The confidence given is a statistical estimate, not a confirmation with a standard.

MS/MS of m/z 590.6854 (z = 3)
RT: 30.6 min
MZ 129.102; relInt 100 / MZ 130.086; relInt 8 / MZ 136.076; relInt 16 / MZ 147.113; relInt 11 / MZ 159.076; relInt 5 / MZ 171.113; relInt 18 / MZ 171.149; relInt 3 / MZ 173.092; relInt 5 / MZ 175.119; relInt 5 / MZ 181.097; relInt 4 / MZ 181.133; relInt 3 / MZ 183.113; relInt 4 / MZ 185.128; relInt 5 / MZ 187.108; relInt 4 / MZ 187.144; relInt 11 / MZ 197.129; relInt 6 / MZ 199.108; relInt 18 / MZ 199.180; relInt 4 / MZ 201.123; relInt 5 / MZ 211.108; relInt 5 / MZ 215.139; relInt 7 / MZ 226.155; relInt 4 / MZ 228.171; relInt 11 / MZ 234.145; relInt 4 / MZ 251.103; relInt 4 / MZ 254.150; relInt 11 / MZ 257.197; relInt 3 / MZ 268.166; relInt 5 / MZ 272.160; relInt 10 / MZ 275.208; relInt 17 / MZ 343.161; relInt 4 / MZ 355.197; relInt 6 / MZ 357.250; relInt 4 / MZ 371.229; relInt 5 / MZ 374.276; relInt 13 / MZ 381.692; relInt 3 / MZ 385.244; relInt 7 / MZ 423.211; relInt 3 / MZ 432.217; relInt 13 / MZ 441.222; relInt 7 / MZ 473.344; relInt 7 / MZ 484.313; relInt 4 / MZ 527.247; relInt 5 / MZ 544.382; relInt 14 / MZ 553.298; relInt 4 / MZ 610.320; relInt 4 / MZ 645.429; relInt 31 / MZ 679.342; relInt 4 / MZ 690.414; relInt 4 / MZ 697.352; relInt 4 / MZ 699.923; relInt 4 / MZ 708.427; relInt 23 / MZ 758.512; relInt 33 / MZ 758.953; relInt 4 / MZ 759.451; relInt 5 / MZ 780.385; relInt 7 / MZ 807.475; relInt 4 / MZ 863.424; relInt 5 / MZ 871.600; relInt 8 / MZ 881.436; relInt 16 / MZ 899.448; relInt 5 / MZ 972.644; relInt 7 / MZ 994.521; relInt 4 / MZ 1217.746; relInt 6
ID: (+57.02)-VPTPTGSTTILTAVVKK
Probability: 0.85
Competing matches: anything else 0.15
Mods: carbamidomethylation on the N-terminus | Chemical formula: C79H140N20O25 | Precursor mass error: +2.6 ppm | Explained intensity: 80% | Bond coverage: 15 of 16 | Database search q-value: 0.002 | Taxon: Roseburia intestinalis | Observed mass: 1769.034 Da
Labelled peaks: 147.11 is y1 | 275.21 is y2 | 374.28 is y3 | 473.34 is y4 | 544.38 is y5 | 645.43 is y6 | 758.51 is y7 | 871.60 is y8 | 972.64 is y9 | 1217.75 is y12 | 708.43 is y14^2+ | 758.95 is y15^2+ | 807.48 is y16^2+ | 254.15 is b2 | 355.20 is b3 | 553.30 is b5 | 610.32 is b6 | 697.35 is b7 | 899.45 is b9 | 130.09 is y1-NH3 | 257.20 is y2-H2O | 357.25 is y3-NH3 | 679.34 is b7-H2O | 780.39 is b8-H2O | 881.44 is b9-H2O | 994.52 is b10-H2O | 129.10 is a1 | 226.16 is a2 | 159.08 is internal TG | 171.11 is internal AV | 173.09 is internal TA | 181.10 is internal PT-H2O | 187.14 is internal TI-CO | 197.13 is internal TI-H2O | 199.11 is internal PT | 215.14 is internal TI | 228.17 is internal VK | 272.16 is internal TAV | 343.16 is internal PTGS | 371.23 is internal TAVV | 385.24 is internal LTAV | 759.45 is y15^2+ 13C

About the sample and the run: Sample source (organism): Roseburia intestinalis L1-82. The sample: strain: L1-82; genome: PRJNA30005; medium: YCFA with 0.5% acetylated galactoglucomannan; time: mid-exponential phase. Protease for the digest: trypsin. How were the spectra acquired? On Q Exactive, using HCD.